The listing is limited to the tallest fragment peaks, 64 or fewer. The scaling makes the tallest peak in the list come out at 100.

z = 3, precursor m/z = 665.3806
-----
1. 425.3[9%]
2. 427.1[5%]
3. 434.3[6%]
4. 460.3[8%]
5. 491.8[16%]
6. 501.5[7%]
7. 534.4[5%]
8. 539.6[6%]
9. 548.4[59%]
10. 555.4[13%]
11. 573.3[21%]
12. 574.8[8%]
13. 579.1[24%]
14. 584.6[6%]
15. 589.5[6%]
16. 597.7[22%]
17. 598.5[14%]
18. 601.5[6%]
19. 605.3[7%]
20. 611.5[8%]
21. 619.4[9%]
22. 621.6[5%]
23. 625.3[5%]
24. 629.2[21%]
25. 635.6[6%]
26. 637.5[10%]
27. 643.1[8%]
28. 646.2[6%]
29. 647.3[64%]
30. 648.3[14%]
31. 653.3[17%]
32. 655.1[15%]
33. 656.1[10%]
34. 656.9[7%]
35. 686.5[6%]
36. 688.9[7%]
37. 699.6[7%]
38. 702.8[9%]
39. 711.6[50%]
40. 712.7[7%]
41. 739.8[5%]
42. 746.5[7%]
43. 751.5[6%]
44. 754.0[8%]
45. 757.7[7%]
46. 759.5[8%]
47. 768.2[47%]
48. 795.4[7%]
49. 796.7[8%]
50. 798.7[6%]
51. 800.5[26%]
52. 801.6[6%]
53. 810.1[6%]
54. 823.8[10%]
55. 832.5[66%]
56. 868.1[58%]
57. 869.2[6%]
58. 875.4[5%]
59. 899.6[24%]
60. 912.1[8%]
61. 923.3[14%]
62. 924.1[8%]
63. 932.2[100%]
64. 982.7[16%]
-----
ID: ALARPASTVDIVNLIEAQL (prob. 99%)
Chemical formula: C88H152N24O28
Calculated mass: 1993.1208 Da
Mass error: -0.4 ppm
Explained intensity: 56%
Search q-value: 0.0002
Neutral mass: 1993.120 Da
Residues the ladder does not order: A1-V9
Fragment assignments: 425.3: b9-H2O++, 434.3: b9++, 460.3: y4, 491.8: b10++, 548.4: b11++, 573.3: y5, 597.7: b12++, 655.1: b13++, 686.5: y6, 711.6: b14++, 768.2: b15++, 800.5: y7, 801.6: y7 13C, 832.5: b16++, 868.1: b17++, 899.6: y8, 932.2: b18++, 982.7: b10

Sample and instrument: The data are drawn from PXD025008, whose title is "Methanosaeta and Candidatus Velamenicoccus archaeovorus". Sample details: run type: fraction series; organism: Methanosaeta and Candidatus Velamenicoccus archaeovorus (enrichment culture); material: cells; medium: methanogenic medium with limonene as carbon source; extract: 10 000 S pellet (10kS cells); fraction: gel slice 01. Protease for the digest: trypsin. MS/MS on LTQ Orbitrap Velos, fragmentation by CID. Fragments were measured at unit resolution, so match them within 0.5 m/z.